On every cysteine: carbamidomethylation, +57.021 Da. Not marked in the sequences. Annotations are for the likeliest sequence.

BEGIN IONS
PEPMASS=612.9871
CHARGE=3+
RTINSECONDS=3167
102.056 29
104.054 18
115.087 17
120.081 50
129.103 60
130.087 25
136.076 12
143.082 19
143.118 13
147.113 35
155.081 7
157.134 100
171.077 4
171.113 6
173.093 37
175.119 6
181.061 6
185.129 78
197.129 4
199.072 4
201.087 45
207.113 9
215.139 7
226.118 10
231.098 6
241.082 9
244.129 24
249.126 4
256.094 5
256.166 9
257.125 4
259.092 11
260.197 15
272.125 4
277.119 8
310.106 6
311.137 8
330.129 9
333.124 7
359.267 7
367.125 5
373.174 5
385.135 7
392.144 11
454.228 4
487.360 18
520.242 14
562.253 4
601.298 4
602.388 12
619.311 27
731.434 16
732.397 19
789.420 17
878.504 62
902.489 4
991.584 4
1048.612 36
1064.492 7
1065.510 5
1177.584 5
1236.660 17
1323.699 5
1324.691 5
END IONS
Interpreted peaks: 147.113 y1, 260.197 y2, 359.267 y3, 487.360 y4, 602.388 y5, 731.434 y6, 878.504 y7, 991.584 y8, 1048.612 y9, 1236.660 y11, 1323.699 y12, 185.129 b2, 256.166 b3, 129.103 y1-H2O, 130.087 y1-NH3, 157.134 a2, 115.087 internal-AA-CO, 143.082 internal-AA, 143.118 internal-GI-CO, 171.113 internal-GI, 173.093 internal-AE-CO, 201.087 internal-AE, 231.098 internal-EE-CO, 241.082 internal-EE-H2O, 244.129 internal-DK, 249.126 internal-FE-CO, 259.092 internal-EE, 272.125 internal-AAE, 277.119 internal-FE, 330.129 internal-AEE, 333.124 internal-SGMG, 373.174 internal-EDK, 392.144 internal-FED, 520.242 internal-FEDK, 102.056 E immonium, 104.054 M immonium, 120.081 F immonium
Candidate: LAAEESGMGIFEDKVIK
Posterior probability: 0.99
Other contenders: -
PTMs: none
Cleavages seen: 13 of 16
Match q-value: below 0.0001
Protein: Aldehyde-alcohol dehydrogenase (adhE, A0A0B7H3C5)
Residues: 52-68
Neutral mass: 1835.939 Da

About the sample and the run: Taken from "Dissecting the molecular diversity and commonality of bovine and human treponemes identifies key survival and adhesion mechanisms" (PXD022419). Sample details: material: cell pellet. Digestion of the proteins employed trypsin. Source instrument: Q Exactive.